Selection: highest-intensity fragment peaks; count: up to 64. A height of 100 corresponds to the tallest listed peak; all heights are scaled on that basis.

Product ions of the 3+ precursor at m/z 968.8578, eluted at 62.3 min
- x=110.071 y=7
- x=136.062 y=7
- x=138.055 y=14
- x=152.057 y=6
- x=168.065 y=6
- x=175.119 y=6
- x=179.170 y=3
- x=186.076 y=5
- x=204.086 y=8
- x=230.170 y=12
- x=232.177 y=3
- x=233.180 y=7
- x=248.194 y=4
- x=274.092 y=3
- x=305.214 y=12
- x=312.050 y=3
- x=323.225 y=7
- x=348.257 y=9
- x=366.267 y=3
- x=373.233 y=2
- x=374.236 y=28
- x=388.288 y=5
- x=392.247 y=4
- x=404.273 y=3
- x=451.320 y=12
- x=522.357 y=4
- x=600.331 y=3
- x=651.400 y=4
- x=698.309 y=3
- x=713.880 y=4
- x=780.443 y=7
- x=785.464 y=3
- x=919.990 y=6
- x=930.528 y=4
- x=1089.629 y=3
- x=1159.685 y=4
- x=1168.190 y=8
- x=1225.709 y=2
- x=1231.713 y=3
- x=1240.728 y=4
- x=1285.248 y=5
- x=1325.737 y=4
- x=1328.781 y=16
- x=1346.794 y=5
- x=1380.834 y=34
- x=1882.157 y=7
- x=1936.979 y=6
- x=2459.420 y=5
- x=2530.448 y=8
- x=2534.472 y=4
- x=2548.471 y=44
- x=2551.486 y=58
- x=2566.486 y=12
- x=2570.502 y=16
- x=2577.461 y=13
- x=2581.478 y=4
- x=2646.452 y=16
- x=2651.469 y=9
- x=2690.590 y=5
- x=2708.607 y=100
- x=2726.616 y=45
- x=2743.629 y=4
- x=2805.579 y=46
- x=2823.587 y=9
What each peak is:
451.32: y1
522.36: y2
651.40: y3
780.44: y4
1380.83: y7
698.31: b3
1882.16: y9-H3PO4
1168.19: y13-H3PO4²⁺
600.33: b3-H3PO4
713.88: b7-H3PO4²⁺
305.21: intact tag
Match: [TMTpro]-S[Phospho]PEQVK[TMTpro]S[Phospho]PAK[TMTpro]EEAK[TMTpro]
Match confidence: 90%
Modifications: a TMTpro tag on the N-terminus, phosphorylation on S1, a TMTpro tag on K6, phosphorylation on S7, a TMTpro tag on K10 and a TMTpro tag on K14 | Chemical formula: C97[13C]28H212N22[15N]8O42P2 | Precursor error: -1.3 ppm | Backbone bonds with an ion: 6 of 13 | Protein: Neurofilament heavy polypeptide (Nefh, P16884) | Organism: Rattus norvegicus | Measured neutral mass: 2903.552 Da | Order not shown by the fragments: S1-E3, Q4-S7, P8-K10

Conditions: The sample analysed here came from Rattus norvegicus. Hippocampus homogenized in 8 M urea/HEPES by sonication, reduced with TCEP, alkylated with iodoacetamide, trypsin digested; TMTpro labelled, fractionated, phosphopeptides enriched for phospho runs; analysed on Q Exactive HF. Experimental condition: material: hippocampus; time: aged (70 weeks old at start); extract: phosphopeptide enrichment; tmt mix: ethanol gavage and water gavage rats; fraction: 5. Proteins were proteolysed with trypsin. The measurements were made on Q Exactive HF.